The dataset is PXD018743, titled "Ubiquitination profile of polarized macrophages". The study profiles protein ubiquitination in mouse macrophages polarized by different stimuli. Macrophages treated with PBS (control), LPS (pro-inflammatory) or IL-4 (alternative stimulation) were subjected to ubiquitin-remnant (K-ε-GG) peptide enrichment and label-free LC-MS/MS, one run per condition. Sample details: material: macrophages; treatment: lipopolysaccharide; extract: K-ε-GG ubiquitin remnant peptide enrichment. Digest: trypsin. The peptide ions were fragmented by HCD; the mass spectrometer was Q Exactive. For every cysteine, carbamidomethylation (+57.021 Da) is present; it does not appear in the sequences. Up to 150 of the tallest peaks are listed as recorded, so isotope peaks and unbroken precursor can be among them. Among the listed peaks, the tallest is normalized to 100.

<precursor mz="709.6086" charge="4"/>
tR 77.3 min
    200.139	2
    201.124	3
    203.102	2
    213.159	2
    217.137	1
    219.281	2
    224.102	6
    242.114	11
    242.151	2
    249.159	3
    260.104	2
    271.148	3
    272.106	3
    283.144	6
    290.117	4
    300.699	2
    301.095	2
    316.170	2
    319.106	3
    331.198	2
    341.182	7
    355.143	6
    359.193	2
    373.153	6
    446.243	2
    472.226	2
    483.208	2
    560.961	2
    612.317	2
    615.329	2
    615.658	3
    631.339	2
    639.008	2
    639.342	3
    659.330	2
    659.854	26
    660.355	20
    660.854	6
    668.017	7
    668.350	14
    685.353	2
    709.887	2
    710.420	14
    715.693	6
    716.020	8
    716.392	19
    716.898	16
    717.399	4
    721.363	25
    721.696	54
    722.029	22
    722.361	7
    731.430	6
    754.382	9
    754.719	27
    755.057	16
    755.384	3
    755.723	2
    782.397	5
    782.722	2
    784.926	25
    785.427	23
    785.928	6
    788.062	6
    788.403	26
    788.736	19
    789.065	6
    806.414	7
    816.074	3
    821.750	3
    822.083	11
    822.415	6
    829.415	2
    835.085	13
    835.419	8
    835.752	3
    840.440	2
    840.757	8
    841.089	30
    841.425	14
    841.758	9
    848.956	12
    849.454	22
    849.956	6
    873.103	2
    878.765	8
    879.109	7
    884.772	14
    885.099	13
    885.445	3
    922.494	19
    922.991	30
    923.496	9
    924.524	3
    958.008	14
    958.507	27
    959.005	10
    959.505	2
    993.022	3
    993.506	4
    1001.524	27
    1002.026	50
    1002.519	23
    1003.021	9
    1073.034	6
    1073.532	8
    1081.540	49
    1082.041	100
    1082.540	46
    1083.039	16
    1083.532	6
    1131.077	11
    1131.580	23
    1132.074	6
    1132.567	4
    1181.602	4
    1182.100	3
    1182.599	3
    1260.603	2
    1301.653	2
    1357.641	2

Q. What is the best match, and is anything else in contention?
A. ALMGTTVCSAFQHLGWIRPGLGYGSR - 99%

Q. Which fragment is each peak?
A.
int MGT-H2O: 272.106
int MGT: 290.117
int CSA-H2O: 301.095
b_3: 316.170
int CSA: 319.106
int GTTV: 359.193
y_16(3+): 615.329
y_16(3+)+i: 615.658
y_11(2+): 631.339
y_17(3+): 639.008
y_17(3+)+i: 639.342
y_12(2+): 659.854
y_12(2+)+i: 660.355
y_12(2+)+2i: 660.854
y_18(3+): 668.017
y_18(3+)+i: 668.350
y_13(2+): 716.392
y_13(2+)+i: 716.898
y_13(2+)+2i: 717.399
y_19(3+): 721.363
y_19(3+)+i: 721.696
y_19(3+)+2i: 722.029
y_19(3+)+3i: 722.361
y_20(3+): 754.382
y_14(2+): 784.926
y_14(2+)+i: 785.427
y_14(2+)+2i: 785.928
y_21(3+): 788.062
y_8-H2O: 788.403
y_8: 806.414
y_22(3+): 821.750
y_15-NH3(2+): 840.440
y_23(3+): 840.757
y_15(2+): 848.956
y_15(2+)+i: 849.454
y_15(2+)+2i: 849.956
y_16(2+): 922.494
y_16(2+)+i: 922.991
y_16(2+)+2i: 923.496
y_17(2+): 958.008
y_17(2+)+i: 958.507
y_17(2+)+2i: 959.005
y_17(2+)+3i: 959.505
y_18(2+): 1001.524
y_18(2+)+i: 1002.026
y_18(2+)+2i: 1002.519
y_18(2+)+3i: 1003.021
y_19-NH3(2+): 1073.034
y_19-NH3(2+)+i: 1073.532
y_19(2+): 1081.540
y_19(2+)+i: 1082.041
y_19(2+)+2i: 1082.540
y_19(2+)+3i: 1083.039
y_20(2+): 1131.077
y_20(2+)+i: 1131.580
y_20(2+)+2i: 1132.074
y_20(2+)+3i: 1132.567
y_21(2+): 1181.602
y_21(2+)+i: 1182.100
y_21(2+)+2i: 1182.599

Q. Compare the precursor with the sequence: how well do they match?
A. theoretical_mz=709.6100; error=-2.0 ppm.

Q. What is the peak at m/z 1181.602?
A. Assignment for m/z 1181.602: y_21(2+), i.e. the last 21 residues (TVCSAFQHLGWIRPGLGYGSR), charge 2+.

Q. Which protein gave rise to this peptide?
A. Glutathione S-transferase 3, mitochondrial (Mgst3, Q9CPU4), residues 124 to 149.

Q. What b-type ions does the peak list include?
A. b3.